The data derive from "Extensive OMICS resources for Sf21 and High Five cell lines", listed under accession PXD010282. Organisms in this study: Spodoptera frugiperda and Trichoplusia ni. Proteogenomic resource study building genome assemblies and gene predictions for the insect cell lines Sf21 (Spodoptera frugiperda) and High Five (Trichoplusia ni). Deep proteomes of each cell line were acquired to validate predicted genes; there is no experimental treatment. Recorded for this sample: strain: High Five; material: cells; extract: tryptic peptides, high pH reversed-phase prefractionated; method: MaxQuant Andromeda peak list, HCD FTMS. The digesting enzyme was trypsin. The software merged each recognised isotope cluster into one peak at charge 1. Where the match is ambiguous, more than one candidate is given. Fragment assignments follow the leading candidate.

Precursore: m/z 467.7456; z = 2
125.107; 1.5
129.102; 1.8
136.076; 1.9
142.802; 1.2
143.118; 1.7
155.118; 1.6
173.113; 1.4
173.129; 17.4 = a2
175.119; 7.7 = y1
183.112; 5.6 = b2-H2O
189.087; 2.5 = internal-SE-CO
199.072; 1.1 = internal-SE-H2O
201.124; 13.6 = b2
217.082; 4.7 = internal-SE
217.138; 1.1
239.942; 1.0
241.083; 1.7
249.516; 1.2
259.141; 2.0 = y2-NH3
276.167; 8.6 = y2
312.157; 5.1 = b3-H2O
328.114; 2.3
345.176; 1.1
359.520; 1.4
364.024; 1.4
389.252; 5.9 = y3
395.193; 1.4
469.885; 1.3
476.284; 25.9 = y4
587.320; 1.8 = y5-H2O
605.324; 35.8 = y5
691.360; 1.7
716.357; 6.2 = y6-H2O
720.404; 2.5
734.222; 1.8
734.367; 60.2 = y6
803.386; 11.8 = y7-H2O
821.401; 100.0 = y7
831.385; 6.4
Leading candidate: LSEESLTR
Confidence in the match: firm, 99%
PTMs: none | Bonds covered: 7 of 7